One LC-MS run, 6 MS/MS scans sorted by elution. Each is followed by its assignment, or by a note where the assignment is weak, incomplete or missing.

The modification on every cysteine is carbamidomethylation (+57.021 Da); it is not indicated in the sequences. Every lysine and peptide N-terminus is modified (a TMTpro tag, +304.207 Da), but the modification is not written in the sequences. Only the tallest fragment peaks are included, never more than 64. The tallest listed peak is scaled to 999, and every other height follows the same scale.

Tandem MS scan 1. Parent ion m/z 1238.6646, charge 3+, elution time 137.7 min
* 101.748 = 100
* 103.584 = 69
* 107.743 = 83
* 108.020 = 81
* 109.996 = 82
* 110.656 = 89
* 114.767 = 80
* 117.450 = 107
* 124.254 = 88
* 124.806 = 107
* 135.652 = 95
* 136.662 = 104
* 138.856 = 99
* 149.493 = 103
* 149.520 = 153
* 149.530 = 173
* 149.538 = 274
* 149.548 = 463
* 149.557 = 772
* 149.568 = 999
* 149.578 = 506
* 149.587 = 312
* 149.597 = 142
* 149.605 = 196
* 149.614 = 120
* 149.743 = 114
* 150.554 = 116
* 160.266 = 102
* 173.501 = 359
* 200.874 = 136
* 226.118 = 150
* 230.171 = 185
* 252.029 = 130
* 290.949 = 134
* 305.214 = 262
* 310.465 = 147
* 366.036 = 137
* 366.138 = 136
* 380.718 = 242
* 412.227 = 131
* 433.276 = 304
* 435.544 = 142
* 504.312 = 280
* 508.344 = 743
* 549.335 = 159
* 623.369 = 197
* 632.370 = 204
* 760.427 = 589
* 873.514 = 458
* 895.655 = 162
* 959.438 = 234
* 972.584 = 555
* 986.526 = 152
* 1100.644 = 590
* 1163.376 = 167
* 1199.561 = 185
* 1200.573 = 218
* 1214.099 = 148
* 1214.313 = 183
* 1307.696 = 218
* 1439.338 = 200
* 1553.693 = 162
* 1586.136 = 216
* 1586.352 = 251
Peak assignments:
| m/z | ion |
|---|---|
| 508.344 | y2+ +GK |
| 623.369 | y3+ +N[+0.9840] |
| 1199.561 | y8+ |
| 433.276 | b1+ +Q |
| 504.312 | b2+ +A |
| 632.370 | b3+ +Q |
| 760.427 | b4+ +Q |
| 873.514 | b5+ +I |
| 972.584 | b6+ +V |
| 1100.644 | b7+ +Q |
| 305.214 | tag ion |
| 1200.573 | y8+ M+1 |
Plausible peptides:
1) QAQQIVQPQSPVAVSQSKPGCFDN[+0.9840]GK as its M+2 isotope (85%)
2) something unlisted (15%)
Formula: C143[13C]21H266N38[15N]6O50S
Species: Mus musculus
Residues the ladder does not order: P8-K18, P19-D23, G25-K26

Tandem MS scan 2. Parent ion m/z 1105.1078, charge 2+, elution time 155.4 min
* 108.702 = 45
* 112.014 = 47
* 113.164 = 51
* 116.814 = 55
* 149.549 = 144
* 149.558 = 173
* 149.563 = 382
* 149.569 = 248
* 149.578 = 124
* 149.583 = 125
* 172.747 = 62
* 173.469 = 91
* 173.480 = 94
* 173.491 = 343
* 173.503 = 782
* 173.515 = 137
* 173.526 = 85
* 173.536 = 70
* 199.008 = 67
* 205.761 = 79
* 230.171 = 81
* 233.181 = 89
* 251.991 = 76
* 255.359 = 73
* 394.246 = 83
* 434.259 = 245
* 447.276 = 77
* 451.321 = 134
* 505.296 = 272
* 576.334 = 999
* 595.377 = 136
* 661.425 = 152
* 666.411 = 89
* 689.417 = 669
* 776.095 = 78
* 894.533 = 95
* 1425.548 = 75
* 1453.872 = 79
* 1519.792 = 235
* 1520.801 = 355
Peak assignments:
| m/z | ion |
|---|---|
| 451.321 | y1+ +K |
| 595.377 | y3+ +SG |
| 666.411 | y4+ +A |
| 894.533 | y6+ +EV |
| 1519.792 | y12+ |
| 434.259 | b1+ +E |
| 505.296 | b2+ +A |
| 576.334 | b3+ +A |
| 689.417 | b4+ +I |
| 661.425 | a4+ |
| 1520.801 | y12+ M+1 |
Plausible peptides:
1) EAAIPGLNEDEVASGK as its M+1 isotope (99%)
Formula: C83[13C]14H160N20[15N]4O33
Species: Mus musculus
Residues the ladder does not order: P5-D10, E11-V12, S14-G15

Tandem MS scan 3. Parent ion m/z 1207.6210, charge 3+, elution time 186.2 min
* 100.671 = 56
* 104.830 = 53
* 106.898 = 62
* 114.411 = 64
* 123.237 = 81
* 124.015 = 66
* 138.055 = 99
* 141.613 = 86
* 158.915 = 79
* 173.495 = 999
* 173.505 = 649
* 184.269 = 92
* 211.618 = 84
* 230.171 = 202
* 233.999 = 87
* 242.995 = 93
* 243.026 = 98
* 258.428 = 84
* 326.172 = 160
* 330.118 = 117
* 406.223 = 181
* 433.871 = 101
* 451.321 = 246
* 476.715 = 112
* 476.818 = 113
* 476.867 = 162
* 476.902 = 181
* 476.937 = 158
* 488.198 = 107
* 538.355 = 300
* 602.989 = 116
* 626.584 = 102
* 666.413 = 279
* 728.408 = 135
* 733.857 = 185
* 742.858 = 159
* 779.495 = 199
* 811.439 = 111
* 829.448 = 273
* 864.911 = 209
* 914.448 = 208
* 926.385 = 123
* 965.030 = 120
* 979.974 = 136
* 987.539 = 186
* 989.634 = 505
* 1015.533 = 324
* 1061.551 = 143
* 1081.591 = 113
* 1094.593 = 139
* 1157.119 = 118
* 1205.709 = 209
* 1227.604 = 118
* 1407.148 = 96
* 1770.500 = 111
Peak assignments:
| m/z | ion |
|---|---|
| 451.321 | y1+ +K |
| 538.355 | y2+ +S |
| 666.413 | y3+ +Q |
| 779.495 | y4+ +L |
| 989.634 | y6+ +PL |
| 1205.709 | y8+ +ES |
| 728.408 | b4+ |
| 829.448 | b5+ +T |
| 1015.533 | b6+ +W |
| 1227.604 | b8+ +PD |
| 864.911 | b13++ |
| 914.448 | b14++ +V |
| 979.974 | b15++ +M |
| 1094.593 | y17-NH3++ |
| 811.439 | b5-H2O+ |
| 406.223 | b5-H2O++ |
| 742.858 | b11-H2O++ |
| 987.539 | a6+ |
| 326.172 | internal PEV |
| 488.198 | internal PDTSS |
Plausible peptides:
1) GHTQTWPDTSSPEVMQTQVESPLLQSK as its M+1 isotope (80%)
2) GHTQTWPDTSSPEVMQTQ[+0.9840]VESPLLQSK (10%)
3) GHTQTWPDTSSPEVMQ[+0.9840]TQVESPLLQSK (5%)
The extra dalton could be deamidation or an isotope peak.
Species: Mus musculus

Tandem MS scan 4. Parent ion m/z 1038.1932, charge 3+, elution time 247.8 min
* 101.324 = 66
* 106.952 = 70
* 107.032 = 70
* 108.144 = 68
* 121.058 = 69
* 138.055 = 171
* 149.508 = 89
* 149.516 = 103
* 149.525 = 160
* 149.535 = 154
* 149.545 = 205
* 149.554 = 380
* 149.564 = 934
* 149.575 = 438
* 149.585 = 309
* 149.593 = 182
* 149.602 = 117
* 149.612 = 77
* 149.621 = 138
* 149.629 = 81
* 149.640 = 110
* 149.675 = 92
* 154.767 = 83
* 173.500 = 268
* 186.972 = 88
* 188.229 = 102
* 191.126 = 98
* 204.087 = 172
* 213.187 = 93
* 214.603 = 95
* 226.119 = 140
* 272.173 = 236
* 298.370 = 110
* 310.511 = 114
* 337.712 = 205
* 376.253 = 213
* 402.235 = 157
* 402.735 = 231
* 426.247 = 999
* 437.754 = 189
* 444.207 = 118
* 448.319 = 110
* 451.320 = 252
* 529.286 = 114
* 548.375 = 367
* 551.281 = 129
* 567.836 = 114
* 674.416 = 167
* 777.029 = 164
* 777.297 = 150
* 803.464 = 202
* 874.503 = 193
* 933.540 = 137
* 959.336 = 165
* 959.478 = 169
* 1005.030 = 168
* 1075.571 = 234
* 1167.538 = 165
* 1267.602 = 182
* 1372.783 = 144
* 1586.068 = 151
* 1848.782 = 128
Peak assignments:
| m/z | ion |
|---|---|
| 272.173 | y2+ +PR |
| 426.247 | y4+ +PG |
| 674.416 | b3+ +LQQ |
| 803.464 | b4+ +E |
| 874.503 | b5+ +A |
| 1075.571 | b8+ +GSG |
| 1372.783 | b11+ +ILA |
Plausible peptides:
1) LQQEAGSGILAPAGMGLEEDGLQDPGPR as its M+2 isotope (55%)
2) LQQEAGSGILAPAGMGLEEDGLQ[+0.9840]DPGPR as its M+1 isotope (35%)
The extra dalton could be deamidation or an isotope peak.
Species: Mus musculus

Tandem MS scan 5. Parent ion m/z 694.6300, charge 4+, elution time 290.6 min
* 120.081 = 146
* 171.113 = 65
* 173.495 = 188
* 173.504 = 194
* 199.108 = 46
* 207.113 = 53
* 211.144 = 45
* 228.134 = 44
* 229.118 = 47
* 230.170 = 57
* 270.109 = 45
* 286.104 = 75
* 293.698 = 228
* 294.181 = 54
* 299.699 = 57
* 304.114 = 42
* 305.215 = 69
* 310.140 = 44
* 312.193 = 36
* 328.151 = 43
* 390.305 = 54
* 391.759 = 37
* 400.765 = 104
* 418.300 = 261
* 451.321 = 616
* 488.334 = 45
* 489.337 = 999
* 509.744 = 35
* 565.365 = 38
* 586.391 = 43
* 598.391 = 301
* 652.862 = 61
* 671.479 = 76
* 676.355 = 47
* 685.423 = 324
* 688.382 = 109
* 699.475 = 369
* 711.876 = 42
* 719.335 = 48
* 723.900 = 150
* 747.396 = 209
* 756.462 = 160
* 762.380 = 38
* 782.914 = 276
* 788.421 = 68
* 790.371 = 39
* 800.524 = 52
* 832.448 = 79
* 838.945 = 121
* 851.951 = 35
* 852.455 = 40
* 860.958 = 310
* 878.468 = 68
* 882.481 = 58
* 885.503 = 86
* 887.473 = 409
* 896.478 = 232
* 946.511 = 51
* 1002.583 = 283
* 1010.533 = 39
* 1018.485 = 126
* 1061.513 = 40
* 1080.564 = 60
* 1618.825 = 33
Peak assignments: no assignments
Plausible peptides: not identified

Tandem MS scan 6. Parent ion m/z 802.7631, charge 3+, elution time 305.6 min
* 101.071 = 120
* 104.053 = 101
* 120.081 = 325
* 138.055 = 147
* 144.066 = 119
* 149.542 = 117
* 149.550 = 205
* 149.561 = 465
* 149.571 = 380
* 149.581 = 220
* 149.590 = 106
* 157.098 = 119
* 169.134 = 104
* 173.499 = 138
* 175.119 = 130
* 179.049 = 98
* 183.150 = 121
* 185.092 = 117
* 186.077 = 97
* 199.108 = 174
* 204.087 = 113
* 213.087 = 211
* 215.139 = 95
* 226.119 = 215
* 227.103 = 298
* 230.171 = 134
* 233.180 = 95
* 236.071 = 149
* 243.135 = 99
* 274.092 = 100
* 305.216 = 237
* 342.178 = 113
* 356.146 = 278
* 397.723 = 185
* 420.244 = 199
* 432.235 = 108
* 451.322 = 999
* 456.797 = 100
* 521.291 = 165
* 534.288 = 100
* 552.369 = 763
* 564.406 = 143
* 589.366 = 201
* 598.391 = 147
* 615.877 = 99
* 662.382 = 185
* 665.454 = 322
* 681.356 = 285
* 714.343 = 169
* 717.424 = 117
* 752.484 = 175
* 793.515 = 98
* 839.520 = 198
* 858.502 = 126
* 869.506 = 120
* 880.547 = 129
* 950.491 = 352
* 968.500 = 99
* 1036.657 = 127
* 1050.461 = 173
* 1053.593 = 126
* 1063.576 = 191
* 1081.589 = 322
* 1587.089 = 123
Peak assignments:
| m/z | ion |
|---|---|
| 451.322 | y1+ +K |
| 552.369 | y2+ +T |
| 665.454 | y3+ +L |
| 752.484 | y4+ +S |
| 839.520 | y5+ +S |
| 420.244 | b1+ +N[+0.9840] |
| 534.288 | b2+ +N |
| 681.356 | b3+ +F |
| 968.500 | b6+ +LSS |
| 1081.589 | b7+ +L |
| 950.491 | b6-H2O+ |
| 1063.576 | b7-H2O+ |
| 1053.593 | a7+ |
| 356.146 | internal PEE |
| 104.053 | imm. M |
| 120.081 | imm. F |
| 305.216 | tag ion |
Plausible peptides:
1) N[+0.9840]NFLSSLPEEMSSLTK (98%)
Formula: C93[13C]14H174N20[15N]4O35S
Error: +1.2 ppm
Species: Mus musculus
Residues the ladder does not order: L4-S6, P8-M11

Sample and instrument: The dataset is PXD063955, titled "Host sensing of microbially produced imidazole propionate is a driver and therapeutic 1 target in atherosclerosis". Species sampled: Mus musculus. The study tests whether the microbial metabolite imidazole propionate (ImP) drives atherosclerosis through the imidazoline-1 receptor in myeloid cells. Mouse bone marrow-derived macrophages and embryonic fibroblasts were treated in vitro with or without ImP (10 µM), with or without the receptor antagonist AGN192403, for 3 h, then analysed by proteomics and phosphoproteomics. Enzyme used for proteolysis: trypsin. Data were collected with HCD fragmentation on Orbitrap Fusion.